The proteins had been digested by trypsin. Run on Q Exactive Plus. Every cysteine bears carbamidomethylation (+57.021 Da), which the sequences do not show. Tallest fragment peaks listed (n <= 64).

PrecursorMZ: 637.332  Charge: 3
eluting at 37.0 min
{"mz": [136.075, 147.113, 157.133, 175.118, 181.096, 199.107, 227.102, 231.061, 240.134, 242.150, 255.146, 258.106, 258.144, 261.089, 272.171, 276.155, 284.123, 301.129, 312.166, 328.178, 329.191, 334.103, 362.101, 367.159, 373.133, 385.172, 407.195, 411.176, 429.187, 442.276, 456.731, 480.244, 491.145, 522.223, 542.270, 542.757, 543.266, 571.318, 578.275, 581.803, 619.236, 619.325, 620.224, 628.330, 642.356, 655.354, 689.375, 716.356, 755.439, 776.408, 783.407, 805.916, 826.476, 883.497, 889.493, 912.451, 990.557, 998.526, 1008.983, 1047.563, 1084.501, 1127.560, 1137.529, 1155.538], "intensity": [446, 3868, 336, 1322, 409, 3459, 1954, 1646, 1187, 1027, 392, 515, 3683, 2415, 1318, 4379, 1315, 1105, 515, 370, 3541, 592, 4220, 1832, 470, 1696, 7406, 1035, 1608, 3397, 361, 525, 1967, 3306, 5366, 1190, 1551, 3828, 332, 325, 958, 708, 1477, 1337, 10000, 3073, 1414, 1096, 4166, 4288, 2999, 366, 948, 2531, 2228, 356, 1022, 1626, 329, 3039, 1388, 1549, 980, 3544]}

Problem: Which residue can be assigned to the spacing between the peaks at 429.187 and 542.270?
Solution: Here the gap is 113.083, a match for leucine or isoleucine (L/I) with its residue mass of 113.084.

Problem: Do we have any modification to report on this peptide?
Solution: No modification to report.

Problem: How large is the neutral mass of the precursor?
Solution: Using (m/z − 1.00728) × 3, the mass is 1908.974 Da.

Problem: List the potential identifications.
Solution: HYQILQEDGALAEIGPR
P(correct): 0.99

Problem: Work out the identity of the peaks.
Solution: y1 (175.118), y2 (272.171), y3 (329.191), y4 (442.276), y5 (571.318), y6 (642.356), y7 (755.439), y8 (826.476), y9 (883.497), y10 (998.526), y11 (1127.560), b2 (301.129), b3 (429.187), b4 (542.270), b5 (655.354), b5++ (328.178), b6 (783.407), b7 (912.451), b7++ (456.731), b9 (1084.501), b9++ (542.757), b10 (1155.538), b10++ (578.275), y2-NH3 (255.146), y3-NH3 (312.166), b3-H2O (411.176), b10-H2O (1137.529), int(QI) (242.150), int(QE) (258.106), int(QED) (373.133), immonium Y (136.075)